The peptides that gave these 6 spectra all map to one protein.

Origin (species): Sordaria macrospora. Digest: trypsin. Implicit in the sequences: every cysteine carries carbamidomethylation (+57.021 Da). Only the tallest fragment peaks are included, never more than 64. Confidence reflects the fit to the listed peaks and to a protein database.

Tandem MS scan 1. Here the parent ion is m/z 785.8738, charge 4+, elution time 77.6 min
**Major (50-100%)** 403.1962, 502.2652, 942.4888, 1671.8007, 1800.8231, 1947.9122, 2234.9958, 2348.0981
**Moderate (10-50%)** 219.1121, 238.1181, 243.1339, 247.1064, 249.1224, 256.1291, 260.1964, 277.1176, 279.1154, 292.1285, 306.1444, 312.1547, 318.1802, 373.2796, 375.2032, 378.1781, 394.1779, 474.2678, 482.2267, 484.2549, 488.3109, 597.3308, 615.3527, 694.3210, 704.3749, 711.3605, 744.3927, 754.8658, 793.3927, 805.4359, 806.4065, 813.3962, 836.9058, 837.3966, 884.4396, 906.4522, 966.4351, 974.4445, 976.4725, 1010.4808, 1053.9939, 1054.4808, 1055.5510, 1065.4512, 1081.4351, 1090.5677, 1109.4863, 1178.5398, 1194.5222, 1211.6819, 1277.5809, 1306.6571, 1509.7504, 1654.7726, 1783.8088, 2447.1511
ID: AGYPSAFVIESAFEYSDNHIHTTDDLIK
Estimated confidence: 99%
Peak identities: 942.4888 is y8, 1947.9122 is y16, 502.2652 is int PSAFV, 2348.0981 is y20, 2234.9958 is y19, 403.1962 is int PSAF, 1671.8007 is y14, 1800.8231 is y15, 256.1291 is int PSA, 238.1181 is int PSA-H2O, 488.3109 is y4, 1783.8088 is y15-NH3, 615.3527 is int PSAFVI, 793.3927 is b8, 292.1285 is b3, 277.1176 is int FE, 1654.7726 is y14-NH3, 260.1964 is y2, 805.4359 is y7, 373.2796 is y3, 2447.1511 is y21, 306.1444 is int SAF, 1306.6571 is y11, 754.8658 is y13(2+), 249.1224 is int FE-CO, 704.3749 is y6, 243.1339 is int IE, 711.3605 is y12(2+), 219.1121 is int AF, 1109.4863 is y19-NH3(2+), 694.3210 is b7, 318.1802 is int AFV, 974.4445 is y16(2+)

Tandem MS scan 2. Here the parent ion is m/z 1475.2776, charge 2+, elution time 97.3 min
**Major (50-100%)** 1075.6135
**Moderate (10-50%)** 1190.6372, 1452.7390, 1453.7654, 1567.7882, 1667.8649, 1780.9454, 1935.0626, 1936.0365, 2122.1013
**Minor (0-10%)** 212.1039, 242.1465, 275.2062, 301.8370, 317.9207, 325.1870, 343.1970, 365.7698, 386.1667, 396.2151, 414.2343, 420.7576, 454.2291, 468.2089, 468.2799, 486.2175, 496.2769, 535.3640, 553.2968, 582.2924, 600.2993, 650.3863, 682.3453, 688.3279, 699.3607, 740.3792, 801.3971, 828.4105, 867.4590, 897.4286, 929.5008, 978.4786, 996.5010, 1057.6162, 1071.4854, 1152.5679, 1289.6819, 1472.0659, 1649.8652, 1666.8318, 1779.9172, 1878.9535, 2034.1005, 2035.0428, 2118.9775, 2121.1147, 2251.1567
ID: TLQAGEVESVGVIVDYVDPNLTDFIKK
Estimated confidence: 99%
Peak identities: 1075.6135 is y9, 1936.0365 is y17, 1567.7882 is y13, 1190.6372 is y10, 2122.1013 is y19, 1779.9172 is y15, 699.3607 is b7, 535.3640 is y4, 996.5010 is b10-H2O, 582.2924 is b6-H2O, 2251.1567 is y20, 600.2993 is b6, 343.1970 is b3, 828.4105 is b8, 386.1667 is int QAGE, 414.2343 is b4, 1152.5679 is b12-H2O, 688.3279 is int PNLTDF, 275.2062 is y2, 1649.8652 is y14-NH3, 1057.6162 is y9-H2O, 650.3863 is y5, 897.4286 is b9-H2O, 454.2291 is b5-NH3, 325.1870 is b3-H2O, 682.3453 is b7-NH3, 212.1039 is int PN

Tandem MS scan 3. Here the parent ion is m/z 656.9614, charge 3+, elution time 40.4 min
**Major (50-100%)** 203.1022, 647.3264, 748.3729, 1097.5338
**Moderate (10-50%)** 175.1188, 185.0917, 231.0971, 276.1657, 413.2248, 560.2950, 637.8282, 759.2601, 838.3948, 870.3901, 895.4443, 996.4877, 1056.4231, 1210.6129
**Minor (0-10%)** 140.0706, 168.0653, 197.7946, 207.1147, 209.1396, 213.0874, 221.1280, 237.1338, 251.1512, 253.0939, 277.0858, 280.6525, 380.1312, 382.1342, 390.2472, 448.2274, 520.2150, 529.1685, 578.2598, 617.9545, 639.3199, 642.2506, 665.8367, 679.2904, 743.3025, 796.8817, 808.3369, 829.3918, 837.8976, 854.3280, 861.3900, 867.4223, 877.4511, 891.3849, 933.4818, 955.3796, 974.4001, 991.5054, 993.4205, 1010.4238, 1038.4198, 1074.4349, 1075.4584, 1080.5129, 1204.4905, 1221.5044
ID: TEM[Oxidation]EDHLTTFTSFHTR
Estimated confidence: 99%
Peak identities: 748.3729 is y6, 647.3264 is y5, 203.1022 is a2, 1097.5338 is y9, 996.4877 is y8, 895.4443 is y7, 560.2950 is y4, 413.2248 is y3, 231.0971 is b2, 175.1188 is y1, 1056.4231 is b9-H2O, 1210.6129 is y10, 759.2601 is b6, 276.1657 is y2, 207.1147 is y3(2+), 861.3900 is y14-NH3(2+), 251.1512 is int HL, 382.1342 is int EDH, 955.3796 is b8-H2O, 280.6525 is y4(2+), 1080.5129 is y9-NH3, 1074.4349 is b9, 854.3280 is b7-H2O, 448.2274 is y7(2+), 213.0874 is b2-H2O, 529.1685 is int M[Oxidation]EDH, 665.8367 is y11-NH3(2+), 277.0858 is int EM[Oxidation], 253.0939 is int DH, 380.1312 is b6(2+), 1221.5044 is b10

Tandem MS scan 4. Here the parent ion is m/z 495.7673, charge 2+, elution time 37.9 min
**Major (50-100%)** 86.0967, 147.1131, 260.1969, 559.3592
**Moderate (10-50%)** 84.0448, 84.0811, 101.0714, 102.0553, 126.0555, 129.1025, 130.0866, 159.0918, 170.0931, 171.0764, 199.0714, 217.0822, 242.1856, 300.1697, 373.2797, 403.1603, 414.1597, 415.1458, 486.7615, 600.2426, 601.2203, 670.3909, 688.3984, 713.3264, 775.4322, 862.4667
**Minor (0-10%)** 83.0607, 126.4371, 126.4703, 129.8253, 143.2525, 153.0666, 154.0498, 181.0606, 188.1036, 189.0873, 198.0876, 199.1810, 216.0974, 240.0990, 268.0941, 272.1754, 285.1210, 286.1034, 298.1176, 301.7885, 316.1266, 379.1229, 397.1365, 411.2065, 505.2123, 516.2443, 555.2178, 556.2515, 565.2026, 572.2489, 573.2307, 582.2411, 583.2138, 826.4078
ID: QSSEWLLK
Estimated confidence: 99%
Peak identities: 147.1131 is y1, 260.1969 is y2, 86.0967 is Imm-L/I, 559.3592 is y4, 130.0866 is y1-NH3, 713.3264 is b6-H2O, 159.0918 is Imm-W, 129.1025 is y1-H2O, 600.2426 is b5-H2O, 373.2797 is y3, 775.4322 is y6, 486.7615 is precursor-H2O(2+), 84.0448 is Imm-E-H2O, 199.0714 is b2-NH3, 101.0714 is a1, 84.0811 is Imm-K-NH3, 601.2203 is b5-NH3, 217.0822 is int SE, 102.0553 is Imm-E, 414.1597 is b4-H2O, 403.1603 is int SEW, 862.4667 is y7, 688.3984 is y5, 415.1458 is b4-NH3, 242.1856 is y2-H2O, 670.3909 is y5-H2O, 300.1697 is int WL, 188.1036 is a2, 198.0876 is b2-H2O, 189.0873 is int SE-CO, 826.4078 is b7-H2O, 516.2443 is int SEWL, 216.0974 is b2, 286.1034 is b3-NH3, 316.1266 is int EW, 272.1754 is int WL-CO, 298.1176 is int EW-H2O, 285.1210 is b3-H2O

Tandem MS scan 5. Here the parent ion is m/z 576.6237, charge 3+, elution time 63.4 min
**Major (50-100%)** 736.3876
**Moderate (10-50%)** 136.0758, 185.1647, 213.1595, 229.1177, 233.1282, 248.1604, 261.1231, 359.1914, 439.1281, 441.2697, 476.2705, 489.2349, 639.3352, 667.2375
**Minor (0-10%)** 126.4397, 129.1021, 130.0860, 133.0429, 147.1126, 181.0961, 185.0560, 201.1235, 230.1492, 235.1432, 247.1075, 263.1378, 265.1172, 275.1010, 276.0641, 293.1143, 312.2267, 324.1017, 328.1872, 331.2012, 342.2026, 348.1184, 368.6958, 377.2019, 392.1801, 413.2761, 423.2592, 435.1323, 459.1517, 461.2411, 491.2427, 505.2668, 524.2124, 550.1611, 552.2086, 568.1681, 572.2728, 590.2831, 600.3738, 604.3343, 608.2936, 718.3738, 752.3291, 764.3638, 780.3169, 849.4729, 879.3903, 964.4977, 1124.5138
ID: VIVEYCDIPYVETK
Estimated confidence: 99%
Peak identities: 736.3876 is y6, 185.1647 is a2, 213.1595 is b2, 261.1231 is int PY, 489.2349 is int DIPY, 639.3352 is y5, 441.2697 is b4, 476.2705 is y4, 229.1177 is int VE, 248.1604 is y2, 233.1282 is int PY-CO, 439.1281 is int YCD, 359.1914 is y3-H2O, 136.0758 is Imm-Y, 368.6958 is y6(2+), 879.3903 is b7, 392.1801 is int VEY, 312.2267 is b3, 377.2019 is y3, 201.1235 is int VE-CO, 604.3343 is b5, 276.0641 is int CD, 718.3738 is y6-H2O, 568.1681 is int EYCD, 964.4977 is y8, 133.0429 is Imm-C(cam), 505.2668 is int IVEY, 129.1021 is y1-H2O, 590.2831 is int PYVET, 147.1126 is y1, 324.1017 is int YC, 230.1492 is y2-H2O, 552.2086 is int VEYC, 849.4729 is y7, 413.2761 is a4, 342.2026 is int IVE, 235.1432 is int YV-CO, 263.1378 is int YV, 764.3638 is b6, 130.0860 is y1-NH3, 275.1010 is int EY-H2O, 293.1143 is int EY, 423.2592 is b4-H2O, 265.1172 is int EY-CO

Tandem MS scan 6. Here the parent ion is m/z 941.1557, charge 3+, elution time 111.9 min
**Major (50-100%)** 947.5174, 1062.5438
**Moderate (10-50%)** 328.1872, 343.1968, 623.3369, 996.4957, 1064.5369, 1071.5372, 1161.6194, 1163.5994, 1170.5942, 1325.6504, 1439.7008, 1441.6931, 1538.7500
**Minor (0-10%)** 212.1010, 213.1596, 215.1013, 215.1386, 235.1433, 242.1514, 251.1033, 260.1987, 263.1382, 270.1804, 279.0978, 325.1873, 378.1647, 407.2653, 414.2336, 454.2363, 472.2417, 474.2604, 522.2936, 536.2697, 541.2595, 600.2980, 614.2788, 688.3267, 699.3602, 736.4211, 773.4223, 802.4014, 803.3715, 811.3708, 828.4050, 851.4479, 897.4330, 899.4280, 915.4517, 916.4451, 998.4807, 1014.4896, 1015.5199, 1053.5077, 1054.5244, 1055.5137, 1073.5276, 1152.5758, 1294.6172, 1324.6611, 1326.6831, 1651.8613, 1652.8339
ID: TLQAGEVESVGVIVDYVDPNLTDFIK
Estimated confidence: 99%
Peak identities: 947.5174 is y8, 1062.5438 is y9, 1161.6194 is y10, 1439.7008 is y12, 1071.5372 is b11, 996.4957 is b10-H2O, 1538.7500 is y13, 1170.5942 is b12, 328.1872 is int IVD, 623.3369 is y5, 343.1968 is b3, 1324.6611 is y11, 828.4050 is b8, 541.2595 is int PNLTD, 699.3602 is b7, 378.1647 is int VDY, 600.2980 is b6, 1152.5758 is b12-H2O, 325.1873 is b3-H2O, 279.0978 is int DY, 215.1386 is b2, 407.2653 is y3, 688.3267 is int PNLTDF, 251.1033 is int DY-CO, 1053.5077 is b11-H2O, 414.2336 is b4, 212.1010 is int PN, 1651.8613 is y14, 915.4517 is b9, 270.1804 is int GVI, 213.1596 is int VI, 897.4330 is b9-H2O, 474.2604 is y8(2+), 736.4211 is y6, 454.2363 is b5-NH3, 522.2936 is y4, 242.1514 is int LQ, 260.1987 is y2, 235.1433 is int YV-CO, 811.3708 is b8-NH3, 263.1382 is int YV, 215.1013 is int VD

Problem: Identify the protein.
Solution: Peptide hydrolase (SMACR_01126, A0A8S8ZU21).

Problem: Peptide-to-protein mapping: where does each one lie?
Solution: TEMEDHLTTFTSFHTR (115-130), QSSEWLLK (139-146), TLQAGEVESVGVIVDYVDPNLTDFIK (285-310), TLQAGEVESVGVIVDYVDPNLTDFIKK (285-311), VIVEYCDIPYVETK (312-325), AGYPSAFVIESAFEYSDNHIHTTDDLIK (339-366).

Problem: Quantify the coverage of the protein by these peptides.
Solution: 93 of its 404 residues (23%).